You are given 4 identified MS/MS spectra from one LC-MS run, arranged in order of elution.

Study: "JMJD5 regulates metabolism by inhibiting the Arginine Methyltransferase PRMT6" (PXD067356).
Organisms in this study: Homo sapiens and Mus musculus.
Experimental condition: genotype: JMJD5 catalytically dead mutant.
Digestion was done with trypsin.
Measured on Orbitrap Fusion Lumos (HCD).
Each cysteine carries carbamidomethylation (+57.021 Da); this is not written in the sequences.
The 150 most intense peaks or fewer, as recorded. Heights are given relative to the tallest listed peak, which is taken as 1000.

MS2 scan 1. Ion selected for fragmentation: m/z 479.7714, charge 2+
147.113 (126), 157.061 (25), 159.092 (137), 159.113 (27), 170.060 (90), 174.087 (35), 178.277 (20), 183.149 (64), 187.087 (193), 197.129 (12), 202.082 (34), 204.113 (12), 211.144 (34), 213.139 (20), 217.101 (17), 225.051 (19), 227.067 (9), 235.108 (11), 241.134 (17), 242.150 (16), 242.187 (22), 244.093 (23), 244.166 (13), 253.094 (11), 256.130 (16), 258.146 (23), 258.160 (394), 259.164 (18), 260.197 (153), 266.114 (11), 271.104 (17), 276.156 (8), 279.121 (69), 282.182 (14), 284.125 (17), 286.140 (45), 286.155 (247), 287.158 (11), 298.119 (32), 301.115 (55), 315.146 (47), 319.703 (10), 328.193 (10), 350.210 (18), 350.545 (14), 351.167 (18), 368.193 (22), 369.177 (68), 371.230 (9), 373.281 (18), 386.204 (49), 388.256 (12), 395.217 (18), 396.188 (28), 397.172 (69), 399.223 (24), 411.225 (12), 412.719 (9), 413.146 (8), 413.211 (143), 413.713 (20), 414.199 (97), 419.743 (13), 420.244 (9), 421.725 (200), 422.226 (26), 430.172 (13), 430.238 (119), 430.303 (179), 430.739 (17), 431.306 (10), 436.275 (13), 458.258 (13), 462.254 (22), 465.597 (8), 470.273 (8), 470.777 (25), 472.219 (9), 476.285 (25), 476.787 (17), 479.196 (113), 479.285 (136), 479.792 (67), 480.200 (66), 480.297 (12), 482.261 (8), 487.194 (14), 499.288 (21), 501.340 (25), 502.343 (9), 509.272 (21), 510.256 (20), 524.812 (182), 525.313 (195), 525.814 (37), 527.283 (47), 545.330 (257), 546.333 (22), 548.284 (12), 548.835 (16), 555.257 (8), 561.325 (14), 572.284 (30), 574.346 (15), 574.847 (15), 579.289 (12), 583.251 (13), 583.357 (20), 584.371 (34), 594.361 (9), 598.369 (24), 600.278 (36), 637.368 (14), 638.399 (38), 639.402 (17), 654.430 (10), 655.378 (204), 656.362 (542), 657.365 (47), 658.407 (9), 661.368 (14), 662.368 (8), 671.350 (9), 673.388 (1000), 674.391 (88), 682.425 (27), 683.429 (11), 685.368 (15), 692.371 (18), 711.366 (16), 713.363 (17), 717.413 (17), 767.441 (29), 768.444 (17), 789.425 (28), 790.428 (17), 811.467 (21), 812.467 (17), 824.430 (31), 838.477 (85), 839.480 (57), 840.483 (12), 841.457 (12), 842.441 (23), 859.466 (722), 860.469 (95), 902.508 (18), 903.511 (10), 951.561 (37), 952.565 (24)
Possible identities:
#1 VWQDGILK | 0.99
Annotated peaks: 147.113 -> y1 | 260.197 -> y2 | 373.281 -> y3 | 430.303 -> y4 | 545.330 -> y5 | 673.388 -> y6 | 859.466 -> y7 | 430.238 -> y7^2+ | 286.155 -> b2 | 242.187 -> y2-18 | 655.378 -> y6-18 | 656.362 -> y6-17 | 328.193 -> y6-18^2+ | 841.457 -> y7-18 | 842.441 -> y7-17 | 421.725 -> y7-17^2+ | 258.160 -> a2 | 244.093 -> int. QD | 286.140 -> int. DGI | 301.115 -> int. QDG | 315.146 -> int. WQ | 399.223 -> int. DGIL | 414.199 -> int. QDGI | 430.172 -> int. WQD | 487.194 -> int. WQDG | 159.092 -> imm(W) | 259.164 -> a2 isotope | 287.158 -> b2 isotope | 422.226 -> y7-17^2+ isotope | 430.739 -> y7^2+ isotope | 431.306 -> y4 isotope | 546.333 -> y5 isotope | 657.365 -> y6-17 isotope | 674.391 -> y6 isotope | 860.469 -> y7 isotope

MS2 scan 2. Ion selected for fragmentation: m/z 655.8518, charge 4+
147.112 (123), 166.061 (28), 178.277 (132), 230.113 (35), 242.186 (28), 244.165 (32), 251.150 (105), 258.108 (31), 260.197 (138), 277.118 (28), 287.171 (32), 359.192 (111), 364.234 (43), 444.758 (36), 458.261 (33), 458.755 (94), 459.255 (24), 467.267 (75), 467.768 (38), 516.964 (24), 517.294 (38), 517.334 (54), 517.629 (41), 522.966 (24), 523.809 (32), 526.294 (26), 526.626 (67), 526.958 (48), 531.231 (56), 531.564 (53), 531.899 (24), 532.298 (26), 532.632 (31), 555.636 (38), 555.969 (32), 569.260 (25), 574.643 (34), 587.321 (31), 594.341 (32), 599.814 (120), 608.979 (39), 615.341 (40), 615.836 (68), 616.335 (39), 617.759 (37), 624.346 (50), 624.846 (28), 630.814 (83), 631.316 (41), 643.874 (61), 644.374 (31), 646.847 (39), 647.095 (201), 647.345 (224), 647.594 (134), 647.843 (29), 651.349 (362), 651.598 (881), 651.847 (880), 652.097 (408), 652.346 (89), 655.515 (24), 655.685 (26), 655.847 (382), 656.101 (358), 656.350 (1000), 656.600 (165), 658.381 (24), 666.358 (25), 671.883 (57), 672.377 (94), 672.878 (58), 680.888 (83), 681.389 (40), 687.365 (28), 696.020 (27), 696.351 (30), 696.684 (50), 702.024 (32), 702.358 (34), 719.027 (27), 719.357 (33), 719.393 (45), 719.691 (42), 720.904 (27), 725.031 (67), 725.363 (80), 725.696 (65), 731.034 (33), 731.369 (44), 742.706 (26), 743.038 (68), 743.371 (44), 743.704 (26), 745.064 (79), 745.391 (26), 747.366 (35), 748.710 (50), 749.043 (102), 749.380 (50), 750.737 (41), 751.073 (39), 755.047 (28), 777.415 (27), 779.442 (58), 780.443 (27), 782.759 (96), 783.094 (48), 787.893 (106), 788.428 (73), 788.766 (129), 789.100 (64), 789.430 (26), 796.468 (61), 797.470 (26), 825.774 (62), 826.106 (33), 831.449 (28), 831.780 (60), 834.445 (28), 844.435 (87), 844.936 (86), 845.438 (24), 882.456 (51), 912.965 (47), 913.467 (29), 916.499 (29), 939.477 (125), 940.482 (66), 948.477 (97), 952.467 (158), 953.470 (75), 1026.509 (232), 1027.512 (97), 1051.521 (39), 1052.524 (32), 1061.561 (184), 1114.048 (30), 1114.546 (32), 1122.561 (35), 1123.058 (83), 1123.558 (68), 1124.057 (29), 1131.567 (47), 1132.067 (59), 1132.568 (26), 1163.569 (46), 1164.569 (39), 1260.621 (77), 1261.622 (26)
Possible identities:
#1 QELGRVIHLSNLPHSGYSDSAVLK | 0.99
Annotated peaks: 147.112 -> y1 | 260.197 -> y2 | 517.334 -> y5 | 719.393 -> y7 | 882.456 -> y8 | 939.477 -> y9 | 1026.509 -> y10 | 1163.569 -> y11 | 1260.621 -> y12 | 630.814 -> y12^2+ | 787.893 -> y15^2+ | 844.435 -> y16^2+ | 912.965 -> y17^2+ | 608.979 -> y17^3+ | 750.737 -> y21^3+ | 788.428 -> y22^3+ | 831.449 -> y23^3+ | 258.108 -> b2 | 796.468 -> b7 | 467.267 -> b8^2+ | 523.809 -> b9^2+ | 624.346 -> b11^2+ | 680.888 -> b12^2+ | 532.298 -> b14^3+ | 702.024 -> b19^3+ | 731.034 -> b20^3+ | 1131.567 -> b21^2+ | 242.186 -> y2-18 | 666.358 -> b6-17 | 779.442 -> b7-17 | 916.499 -> b8-17 | 458.261 -> b8-18^2+ | 458.755 -> b8-17^2+ | 615.836 -> b11-17^2+ | 671.883 -> b12-18^2+ | 672.377 -> b12-17^2+ | 720.904 -> b13-17^2+ | 1122.561 -> b21-18^2+ | 1123.058 -> b21-17^2+ | 230.113 -> a2 | 651.349 -> precursor-18^4+ | 651.598 -> precursor-17^4+ | 655.847 -> precursor^4+ | 251.150 -> int. IH | 364.234 -> int. IHL | 459.255 -> b8-17^2+ isotope | 467.768 -> b8^2+ isotope | 532.632 -> b14^3+ isotope | 616.335 -> b11-17^2+ isotope | 624.846 -> b11^2+ isotope | 631.316 -> y12^2+ isotope | 651.847 -> precursor-17^4+ isotope | 652.097 -> precursor-17^4+ 2nd isotope | 652.346 -> precursor-17^4+ 3rd isotope | 656.101 -> precursor^4+ isotope | 656.350 -> precursor^4+ 2nd isotope | 656.600 -> precursor^4+ 3rd isotope | 672.878 -> b12-17^2+ isotope | 681.389 -> b12^2+ isotope | 702.358 -> b19^3+ isotope | 731.369 -> b20^3+ isotope | 751.073 -> y21^3+ isotope | 780.443 -> b7-17 isotope | 788.766 -> y22^3+ isotope | 789.100 -> y22^3+ 2nd isotope | 789.430 -> y22^3+ 3rd isotope | 797.470 -> b7 isotope | 831.780 -> y23^3+ isotope | 844.936 -> y16^2+ isotope | 845.438 -> y16^2+ 2nd isotope | 913.467 -> y17^2+ isotope | 940.482 -> y9 isotope | 1027.512 -> y10 isotope | 1123.558 -> b21-17^2+ isotope | 1124.057 -> b21-17^2+ 2nd isotope | 1132.067 -> b21^2+ isotope | 1132.568 -> b21^2+ 2nd isotope | 1164.569 -> y11 isotope | 1261.622 -> y12 isotope

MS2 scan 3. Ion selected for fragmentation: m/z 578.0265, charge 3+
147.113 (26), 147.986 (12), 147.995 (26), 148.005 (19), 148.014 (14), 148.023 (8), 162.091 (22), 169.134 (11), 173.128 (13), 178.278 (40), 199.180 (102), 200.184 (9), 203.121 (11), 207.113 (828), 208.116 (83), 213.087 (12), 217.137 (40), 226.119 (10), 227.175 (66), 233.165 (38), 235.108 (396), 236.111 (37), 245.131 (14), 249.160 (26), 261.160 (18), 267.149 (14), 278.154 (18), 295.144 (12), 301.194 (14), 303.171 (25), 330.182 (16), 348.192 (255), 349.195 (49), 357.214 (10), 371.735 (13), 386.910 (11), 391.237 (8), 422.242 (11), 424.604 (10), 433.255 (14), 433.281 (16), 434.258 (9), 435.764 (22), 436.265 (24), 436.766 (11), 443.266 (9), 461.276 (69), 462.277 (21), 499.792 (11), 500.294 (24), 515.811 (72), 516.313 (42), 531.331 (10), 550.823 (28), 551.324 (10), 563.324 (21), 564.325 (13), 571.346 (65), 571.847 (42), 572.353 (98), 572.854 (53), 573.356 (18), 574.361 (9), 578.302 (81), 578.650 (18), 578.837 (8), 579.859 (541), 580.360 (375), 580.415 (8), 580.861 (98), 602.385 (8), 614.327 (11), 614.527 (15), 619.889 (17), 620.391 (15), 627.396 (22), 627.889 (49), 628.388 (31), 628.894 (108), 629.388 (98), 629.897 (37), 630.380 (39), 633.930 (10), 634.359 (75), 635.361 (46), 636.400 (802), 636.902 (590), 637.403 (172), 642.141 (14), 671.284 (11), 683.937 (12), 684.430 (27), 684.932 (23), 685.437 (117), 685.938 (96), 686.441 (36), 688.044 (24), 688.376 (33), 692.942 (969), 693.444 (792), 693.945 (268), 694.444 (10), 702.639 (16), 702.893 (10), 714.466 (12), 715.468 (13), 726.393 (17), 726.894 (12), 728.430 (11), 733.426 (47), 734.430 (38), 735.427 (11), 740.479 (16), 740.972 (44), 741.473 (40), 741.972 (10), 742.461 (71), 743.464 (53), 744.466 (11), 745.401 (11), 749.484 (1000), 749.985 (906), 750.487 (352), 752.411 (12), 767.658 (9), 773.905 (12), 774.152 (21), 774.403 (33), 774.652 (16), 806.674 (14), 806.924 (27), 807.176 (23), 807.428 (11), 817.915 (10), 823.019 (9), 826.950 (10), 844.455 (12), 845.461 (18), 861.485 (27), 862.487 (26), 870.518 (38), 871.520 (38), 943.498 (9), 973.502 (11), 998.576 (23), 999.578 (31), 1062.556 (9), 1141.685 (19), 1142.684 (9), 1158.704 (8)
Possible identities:
#1 SFLILPFQRITRLK | 0.90
Annotated peaks: 147.113 -> y1 | 531.331 -> y8^2+ | 1158.704 -> y9 | 579.859 -> y9^2+ | 636.400 -> y10^2+ | 692.942 -> y11^2+ | 749.484 -> y12^2+ | 823.019 -> y13^2+ | 235.108 -> b2 | 348.192 -> b3 | 461.276 -> b4 | 1141.685 -> y9-17 | 571.346 -> y9-17^2+ | 627.396 -> y10-18^2+ | 627.889 -> y10-17^2+ | 683.937 -> y11-18^2+ | 684.430 -> y11-17^2+ | 740.479 -> y12-18^2+ | 740.972 -> y12-17^2+ | 330.182 -> b3-18 | 443.266 -> b4-18 | 728.430 -> b12-17^2+ | 207.113 -> a2 | 433.281 -> a4 | 572.353 -> precursor-17^3+ | 199.180 -> int. LI-28 | 227.175 -> int. LI | 233.165 -> int. FL-28 | 261.160 -> int. FL | 200.184 -> int. LI-28 isotope | 208.116 -> a2 isotope | 236.111 -> b2 isotope | 349.195 -> b3 isotope | 462.277 -> b4 isotope | 571.847 -> y9-17^2+ isotope | 580.360 -> y9^2+ isotope | 580.861 -> y9^2+ 2nd isotope | 628.388 -> y10-17^2+ isotope | 636.902 -> y10^2+ isotope | 637.403 -> y10^2+ 2nd isotope | 684.932 -> y11-17^2+ isotope | 693.444 -> y11^2+ isotope | 693.945 -> y11^2+ 2nd isotope | 694.444 -> y11^2+ 3rd isotope | 741.473 -> y12-17^2+ isotope | 741.972 -> y12-17^2+ 2nd isotope | 749.985 -> y12^2+ isotope | 750.487 -> y12^2+ 2nd isotope | 1142.684 -> y9-17 isotope

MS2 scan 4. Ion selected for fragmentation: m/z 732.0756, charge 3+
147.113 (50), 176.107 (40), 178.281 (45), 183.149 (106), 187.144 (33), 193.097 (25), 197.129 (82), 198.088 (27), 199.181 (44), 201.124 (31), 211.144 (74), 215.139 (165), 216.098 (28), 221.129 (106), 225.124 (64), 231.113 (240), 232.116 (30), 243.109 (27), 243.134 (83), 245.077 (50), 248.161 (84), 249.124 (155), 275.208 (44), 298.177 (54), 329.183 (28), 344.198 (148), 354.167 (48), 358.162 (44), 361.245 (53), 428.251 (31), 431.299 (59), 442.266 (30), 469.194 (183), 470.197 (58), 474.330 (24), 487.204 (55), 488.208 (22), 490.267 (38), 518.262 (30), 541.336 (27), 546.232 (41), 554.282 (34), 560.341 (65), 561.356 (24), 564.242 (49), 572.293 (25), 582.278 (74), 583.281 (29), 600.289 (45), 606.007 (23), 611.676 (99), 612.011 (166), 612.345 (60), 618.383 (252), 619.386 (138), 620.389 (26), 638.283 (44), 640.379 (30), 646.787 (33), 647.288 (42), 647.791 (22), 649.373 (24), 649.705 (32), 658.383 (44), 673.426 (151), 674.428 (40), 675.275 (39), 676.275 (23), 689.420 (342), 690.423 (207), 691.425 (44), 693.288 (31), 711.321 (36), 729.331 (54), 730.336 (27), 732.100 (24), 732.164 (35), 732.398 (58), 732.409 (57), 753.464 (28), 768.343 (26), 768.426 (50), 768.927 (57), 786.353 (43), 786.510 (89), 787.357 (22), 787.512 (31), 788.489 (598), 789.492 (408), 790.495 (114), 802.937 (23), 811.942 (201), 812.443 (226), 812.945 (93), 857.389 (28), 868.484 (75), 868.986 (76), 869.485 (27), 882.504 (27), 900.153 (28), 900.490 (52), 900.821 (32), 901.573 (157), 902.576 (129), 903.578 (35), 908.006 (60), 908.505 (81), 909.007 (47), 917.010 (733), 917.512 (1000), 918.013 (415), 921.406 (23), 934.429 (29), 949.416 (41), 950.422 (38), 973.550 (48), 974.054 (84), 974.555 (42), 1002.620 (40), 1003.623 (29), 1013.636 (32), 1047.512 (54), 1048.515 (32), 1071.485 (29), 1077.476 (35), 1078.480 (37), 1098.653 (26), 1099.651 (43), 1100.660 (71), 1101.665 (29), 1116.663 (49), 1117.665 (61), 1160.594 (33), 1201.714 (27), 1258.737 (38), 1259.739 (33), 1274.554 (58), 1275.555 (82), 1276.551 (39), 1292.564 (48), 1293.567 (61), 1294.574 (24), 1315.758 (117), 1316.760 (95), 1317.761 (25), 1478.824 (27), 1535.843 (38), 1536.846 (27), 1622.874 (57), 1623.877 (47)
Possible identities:
#1 FTIPLSGYGGTSNLILEGVKK | 0.99
Annotated peaks: 147.113 -> y1 | 275.208 -> y2 | 431.299 -> y4 | 560.341 -> y5 | 673.426 -> y6 | 786.510 -> y7 | 1013.636 -> y9 | 1100.660 -> y10 | 1201.714 -> y11 | 1258.737 -> y12 | 1315.758 -> y13 | 658.383 -> y13^2+ | 1478.824 -> y14 | 1535.843 -> y15 | 768.426 -> y15^2+ | 1622.874 -> y16 | 811.942 -> y16^2+ | 868.484 -> y17^2+ | 917.010 -> y18^2+ | 611.676 -> y18^3+ | 973.550 -> y19^2+ | 249.124 -> b2 | 649.373 -> y13-18^2+ | 802.937 -> y16-18^2+ | 908.006 -> y18-18^2+ | 908.505 -> y18-17^2+ | 231.113 -> b2-18 | 344.198 -> b3-18 | 221.129 -> a2 | 198.088 -> int. GGT-18 | 216.098 -> int. GGT | 298.177 -> int. PLS | 428.251 -> int. SNLI | 518.262 -> int. PLSGY | 232.116 -> b2-18 isotope | 612.011 -> y18^3+ isotope | 612.345 -> y18^3+ 2nd isotope | 674.428 -> y6 isotope | 768.927 -> y15^2+ isotope | 787.512 -> y7 isotope | 812.443 -> y16^2+ isotope | 812.945 -> y16^2+ 2nd isotope | 868.986 -> y17^2+ isotope | 869.485 -> y17^2+ 2nd isotope | 909.007 -> y18-17^2+ isotope | 917.512 -> y18^2+ isotope | 918.013 -> y18^2+ 2nd isotope | 974.054 -> y19^2+ isotope | 974.555 -> y19^2+ 2nd isotope | 1101.665 -> y10 isotope | 1259.739 -> y12 isotope | 1316.760 -> y13 isotope | 1317.761 -> y13 2nd isotope | 1536.846 -> y15 isotope | 1623.877 -> y16 isotope